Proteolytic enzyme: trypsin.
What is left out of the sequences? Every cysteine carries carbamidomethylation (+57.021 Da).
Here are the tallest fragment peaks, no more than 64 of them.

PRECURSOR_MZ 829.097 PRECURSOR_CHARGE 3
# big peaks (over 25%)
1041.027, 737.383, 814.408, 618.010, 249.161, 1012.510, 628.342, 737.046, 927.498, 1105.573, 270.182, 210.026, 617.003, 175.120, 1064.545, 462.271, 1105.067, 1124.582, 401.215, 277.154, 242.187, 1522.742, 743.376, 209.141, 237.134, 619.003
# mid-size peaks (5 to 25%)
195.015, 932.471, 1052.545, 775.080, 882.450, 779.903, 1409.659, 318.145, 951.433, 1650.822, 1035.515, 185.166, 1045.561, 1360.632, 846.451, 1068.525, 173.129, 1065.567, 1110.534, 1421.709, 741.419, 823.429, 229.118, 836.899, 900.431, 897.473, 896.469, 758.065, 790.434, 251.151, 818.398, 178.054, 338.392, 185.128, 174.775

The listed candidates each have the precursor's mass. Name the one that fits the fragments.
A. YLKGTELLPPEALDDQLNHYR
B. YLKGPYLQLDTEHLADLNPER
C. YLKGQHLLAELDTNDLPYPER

Pick B, YLKGPYLQLDTEHLADLNPER.

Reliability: 99%
Annotation:
- y1, 175.120
- internal LA, 185.128
- internal LD, 229.118
- internal LK, 242.187
- a2, 249.161
- internal HL, 251.151
- b2, 277.154
- internal GPY, 318.145
- y3, 401.215
- b4, 462.271
- y5, 628.342
- y19+++, 737.046
- y19+++ 13C, 737.383
- y6, 743.376
- b13++, 779.903
- y7, 814.408
- precursor-NH3+++, 823.429
- y15++, 882.450
- y8, 927.498
- y17++, 1012.510
- y18++, 1041.027
- y9, 1064.545
- y19++, 1105.067
- y19++ 13C, 1105.573
- y12, 1409.659
- b12, 1421.709
- y13, 1522.742
- y14, 1650.822